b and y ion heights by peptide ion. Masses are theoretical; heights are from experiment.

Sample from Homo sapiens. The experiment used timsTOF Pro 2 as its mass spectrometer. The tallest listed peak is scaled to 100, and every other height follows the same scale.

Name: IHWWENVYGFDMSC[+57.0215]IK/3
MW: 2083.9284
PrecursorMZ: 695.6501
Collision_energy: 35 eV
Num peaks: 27
260.197 11 y2+
312.158 17 b4++
376.679 20 b5++
420.228 36 y3+
433.701 26 b6++
437.230 27 b3+
450.701 19 y7++
479.212 17 y8++
483.235 17 b7++
507.260 30 y4+
560.744 21 y9++
564.767 25 b8++
593.277 18 b9++
623.309 26 b4+
638.300 39 y5+
724.325 8 b11++
752.352 22 b5+
753.327 83 y6+
833.361 7 b13++
866.394 100 b6+
900.395 32 y7+
957.417 99 y8+
965.463 76 b7+
1120.480 47 y9+
1128.526 15 b8+
1185.548 9 b9+
1219.549 10 y10+

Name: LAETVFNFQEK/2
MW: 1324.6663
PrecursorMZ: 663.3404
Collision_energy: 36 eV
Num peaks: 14
314.171 53 b3+
404.214 38 y3+
415.219 43 b4+
514.287 32 b5+
551.282 31 y4+
661.356 34 b6+
665.325 28 y5+
775.398 38 b7+
812.394 80 y6+
911.462 100 y7+
1012.510 23 y8+
1050.526 4 b9+
1141.552 48 y9+
1212.589 48 y10+

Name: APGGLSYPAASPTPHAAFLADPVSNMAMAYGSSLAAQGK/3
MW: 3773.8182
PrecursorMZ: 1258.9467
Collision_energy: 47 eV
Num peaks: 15
483.256 77 b6+
646.320 33 b7+
738.367 21 b16++
793.869 43 y16++
814.409 61 b9+
847.420 73 b18++
891.929 63 y18++
996.994 82 b21++
1138.571 22 b24++
1254.615 61 y13+
1261.113 19 b26++
1296.631 50 b27++
1362.151 82 b28++
1445.697 58 y29++
1690.308 100 y34++

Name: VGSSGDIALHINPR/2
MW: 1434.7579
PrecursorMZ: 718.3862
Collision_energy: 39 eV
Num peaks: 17
272.172 46 y2+
386.215 27 y3+
499.299 41 y4+
503.210 19 b6+
616.294 32 b7+
636.358 100 y5+
687.331 19 b8+
749.442 69 y6+
800.415 11 b9+
820.479 38 y7+
933.563 30 y8+
937.474 25 b10+
1050.558 8 b11+
1105.611 13 y10+
1164.601 28 b12+
1192.643 17 y11+
1279.675 18 y12+

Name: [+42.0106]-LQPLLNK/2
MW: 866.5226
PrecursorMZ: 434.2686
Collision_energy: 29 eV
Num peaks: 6
261.156 15 y2+
284.160 8 b2+
374.240 8 y3+
381.213 100 b3+
494.297 39 b4+
607.381 22 b5+

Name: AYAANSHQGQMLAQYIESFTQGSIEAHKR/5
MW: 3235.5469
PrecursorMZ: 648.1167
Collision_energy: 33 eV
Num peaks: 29
377.182 42 b4+
440.273 23 y3+
449.249 52 y8++
511.310 46 y4+
513.278 5 y9++
514.731 100 b10++
563.802 63 y10++
580.251 46 b11++
636.793 41 b12++
637.336 60 y11++
672.312 74 b13++
680.852 42 y12++
736.341 49 b14++
745.373 83 y13++
753.437 35 y6+
801.915 52 y14++
840.469 32 y7+
883.447 57 y15++
897.490 24 y8+
900.396 30 b9+
947.476 45 y16++
982.995 63 y17++
1025.549 39 y9+
1028.454 32 b10+
1126.596 34 y10+
1159.495 26 b11+
1273.665 23 y11+
1343.616 33 b13+
1489.739 5 y13+

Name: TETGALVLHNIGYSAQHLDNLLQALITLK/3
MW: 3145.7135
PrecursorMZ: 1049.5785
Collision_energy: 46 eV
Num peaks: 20
361.245 64 y3+
573.288 69 b6+
672.356 87 b7+
746.448 70 y13++
785.440 32 b8+
828.423 89 b16++
896.952 100 b17++
899.592 51 y8+
922.499 54 b9+
999.555 45 y18++
1011.008 42 b19++
1036.542 62 b10+
1113.118 68 y20++
1126.719 38 y10+
1181.647 42 y21++
1238.190 93 y22++
1241.746 69 y11+
1287.724 7 y23++
1344.266 53 y24++
1354.830 8 y12+

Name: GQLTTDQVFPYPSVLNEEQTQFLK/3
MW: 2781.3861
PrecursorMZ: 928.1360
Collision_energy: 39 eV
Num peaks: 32
260.197 39 y2+
299.171 46 b3+
400.219 35 b4+
407.265 69 y3+
501.267 61 b5+
535.324 55 y4+
568.783 81 y9++
616.294 68 b6+
625.325 70 y10++
636.372 49 y5+
674.859 41 y11++
744.352 44 b7+
764.430 31 y6+
766.901 24 y13++
843.421 68 b8+
848.433 54 y14++
893.473 46 y7+
896.959 100 y15++
970.494 66 y16++
990.489 83 b9+
1020.028 59 y17++
1022.515 35 y8+
1084.057 50 y18++
1087.542 71 b10+
1136.558 64 y9+
1192.094 44 y20++
1249.642 87 y10+
1250.605 43 b11+
1348.711 55 y11+
1435.743 37 y12+
1532.796 15 y13+
1533.758 23 b14+

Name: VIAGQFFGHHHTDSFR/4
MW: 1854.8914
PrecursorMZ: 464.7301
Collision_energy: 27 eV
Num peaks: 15
322.187 39 y2+
409.219 24 y3+
450.210 40 y7++
518.739 47 y8++
524.246 29 y4+
547.250 29 y9++
620.784 100 y10++
625.294 47 y5+
694.318 86 y11++
762.353 28 y6+
786.858 47 y13++
822.377 70 y14++
899.412 71 y7+
1036.471 19 y8+
1387.629 4 y11+

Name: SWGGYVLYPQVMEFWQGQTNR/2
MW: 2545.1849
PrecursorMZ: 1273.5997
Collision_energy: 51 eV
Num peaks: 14
551.225 67 b5+
575.290 37 y5+
650.293 54 b6+
703.348 67 y6+
763.377 76 b7+
889.427 94 y7+
926.441 100 b8+
1036.496 23 y8+
1151.552 10 b10+
1165.538 65 y9+
1250.620 40 b11+
1296.579 56 y10+
1381.661 10 b12+
1620.759 59 y13+

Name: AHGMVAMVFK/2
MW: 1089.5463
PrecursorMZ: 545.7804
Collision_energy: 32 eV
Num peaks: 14
209.103 69 b2+
294.181 41 y2+
393.250 91 y3+
397.165 44 b4+
496.234 55 b5+
524.290 32 y4+
567.271 51 b6+
595.327 51 y5+
694.396 58 y6+
698.311 49 b7+
797.380 36 b8+
825.436 21 y7+
882.458 100 y8+
1019.516 23 y9+

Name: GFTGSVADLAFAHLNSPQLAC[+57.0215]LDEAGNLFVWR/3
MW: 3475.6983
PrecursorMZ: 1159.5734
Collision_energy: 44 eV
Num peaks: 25
361.198 91 y2+
460.267 55 y3+
607.335 53 y4+
735.331 42 b8+
740.356 45 y12++
775.875 88 y13++
834.462 41 y6+
843.418 75 b17++
848.415 66 b9+
891.484 100 y7+
944.972 50 y16++
962.521 52 y8+
963.989 44 b19++
1045.510 64 y18++
1066.520 49 b11+
1091.563 42 y9+
1136.065 51 b22++
1137.557 7 b12+
1170.581 39 y20++
1206.590 76 y10+
1315.153 42 y23++
1319.674 61 y11+
1322.129 69 b26++
1429.208 50 y25++
1435.693 49 b28++

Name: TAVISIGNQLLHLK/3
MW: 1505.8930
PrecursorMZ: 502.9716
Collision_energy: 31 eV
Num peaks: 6
397.256 70 y3+
510.340 62 y4+
623.424 39 y5+
751.482 37 y6+
865.525 53 y7+
922.547 100 y8+